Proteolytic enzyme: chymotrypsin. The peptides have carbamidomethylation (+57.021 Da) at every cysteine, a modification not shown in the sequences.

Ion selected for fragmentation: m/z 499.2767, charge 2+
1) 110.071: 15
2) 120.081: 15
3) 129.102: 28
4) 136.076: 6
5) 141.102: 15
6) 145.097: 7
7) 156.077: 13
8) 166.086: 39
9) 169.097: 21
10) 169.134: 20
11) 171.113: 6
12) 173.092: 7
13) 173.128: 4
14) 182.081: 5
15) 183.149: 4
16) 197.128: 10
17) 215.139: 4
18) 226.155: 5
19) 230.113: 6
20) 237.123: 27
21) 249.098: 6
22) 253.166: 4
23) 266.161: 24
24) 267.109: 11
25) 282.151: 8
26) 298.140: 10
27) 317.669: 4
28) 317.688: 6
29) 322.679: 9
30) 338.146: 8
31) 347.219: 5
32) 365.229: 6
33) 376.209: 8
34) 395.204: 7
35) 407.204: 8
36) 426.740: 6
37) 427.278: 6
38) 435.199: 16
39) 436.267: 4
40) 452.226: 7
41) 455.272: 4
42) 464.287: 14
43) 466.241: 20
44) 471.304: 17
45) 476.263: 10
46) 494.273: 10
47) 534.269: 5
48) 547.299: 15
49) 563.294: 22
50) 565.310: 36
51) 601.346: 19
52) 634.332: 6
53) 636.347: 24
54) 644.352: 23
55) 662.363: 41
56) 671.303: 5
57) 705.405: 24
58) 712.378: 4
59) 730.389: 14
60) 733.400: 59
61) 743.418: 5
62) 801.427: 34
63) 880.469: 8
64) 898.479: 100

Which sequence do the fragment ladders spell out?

For precursor m/z 499.2767 and charge 2+: neutral mass 996.539 Da.

y series, C-terminal residue first, counted from water plus a proton (19.018):
y1 166.086: +147.068 = F
y2 237.123: +71.037 = A
y4 464.287: +227.164 = a gap consistent with K + V
y5 601.346: +137.059 = H
y6 730.389: +129.043 = E
y7 801.427: +71.038 = A
y8 898.479: +97.052 = P
Last y ion to whole peptide (MH+): 99.07 = V

Series: b; read from: N-terminus; start: a proton (1.007):
b2 197.128: +196.121 = a gap consistent with P + V
b(n) 534.269: +337.141 = a gap, not read here
b(n) 662.363: +128.094 = K
From: last b ion; to: whole peptide (MH+ - H2O); difference: 317.17 = a gap, not read here

The complement of y 237.123 lies 99.07 from b 662.363: V

Matched peptide: VPAEHKVAF. Calculated mass: 996.539 Da.

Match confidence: 0.99
Ion assignments:
166.086 → y1
237.123 → y2
464.287 → y4
601.346 → y5
730.389 → y6
801.427 → y7
898.479 → y8
197.128 → b2
534.269 → b5
662.363 → b6
712.378 → y6-H2O
880.469 → y8-H2O
644.352 → b6-H2O
322.679 → b6-H2O 2+
743.418 → b7-H2O
169.134 → a2
141.102 → internal PA-CO
169.097 → internal PA
171.113 → internal VA
249.098 → internal EH-H2O
266.161 → internal HK
267.109 → internal EH
298.140 → internal PAE
338.146 → internal AEH
365.229 → internal HKV
395.204 → internal EHK
435.199 → internal PAEH
436.267 → internal HKVA
466.241 → internal AEHK
494.273 → internal EHKV
563.294 → internal PAEHK
110.071 → H immonium
120.081 → F immonium